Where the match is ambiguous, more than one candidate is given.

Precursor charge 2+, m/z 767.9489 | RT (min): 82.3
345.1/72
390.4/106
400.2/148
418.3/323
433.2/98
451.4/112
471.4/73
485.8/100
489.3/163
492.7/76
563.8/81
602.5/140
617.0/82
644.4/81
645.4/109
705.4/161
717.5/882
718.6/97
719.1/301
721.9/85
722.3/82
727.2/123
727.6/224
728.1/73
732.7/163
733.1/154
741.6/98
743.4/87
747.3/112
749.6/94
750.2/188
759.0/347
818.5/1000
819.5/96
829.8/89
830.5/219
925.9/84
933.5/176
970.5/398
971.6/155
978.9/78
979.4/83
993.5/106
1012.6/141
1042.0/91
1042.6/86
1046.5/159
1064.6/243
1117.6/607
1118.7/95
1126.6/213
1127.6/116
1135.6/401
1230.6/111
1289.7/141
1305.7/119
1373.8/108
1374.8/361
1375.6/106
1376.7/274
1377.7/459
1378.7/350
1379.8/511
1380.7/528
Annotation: 400.2 y4; 705.4 y7 +YAA; 818.5 y8 +L; 933.5 y9 +D; 1046.5 y10 +L; 1117.6 y11 +A; 418.3 b1 +[TMTpro]-L; 489.3 b2 +A; 602.5 b3 +L; 717.5 b4 +D; 830.5 b5 +L; 993.5 b6 +Y; 1064.6 b7 +A; 1135.6 b8 +A; 390.4 a1; 759.0 p-H2O(2+); 718.6 b4 13C; 819.5 y8 13C; 1118.7 y11 13C
Match: [TMTpro]-LALDLYAAPAGR
Confidence: high, 99%
Other candidates: n/a
Calculated monoisotopic mass: 1533.8840 Da; Matched intensity: 43%; Taxon: Streptomyces formicae; Neutral mass: 1533.883 Da

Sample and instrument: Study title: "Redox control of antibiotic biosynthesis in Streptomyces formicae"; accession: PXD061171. Species: Streptomyces formicae. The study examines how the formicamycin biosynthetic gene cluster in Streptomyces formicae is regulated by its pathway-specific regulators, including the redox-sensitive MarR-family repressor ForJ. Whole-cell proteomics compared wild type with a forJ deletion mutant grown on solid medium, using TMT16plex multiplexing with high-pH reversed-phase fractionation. Sample conditions: material: whole-cell biomass; medium: SFM agar; time: 5 days growth. Protease: trypsin. Measured on Orbitrap Eclipse (CID). The fragment scans are low resolution (about ±0.5 m/z).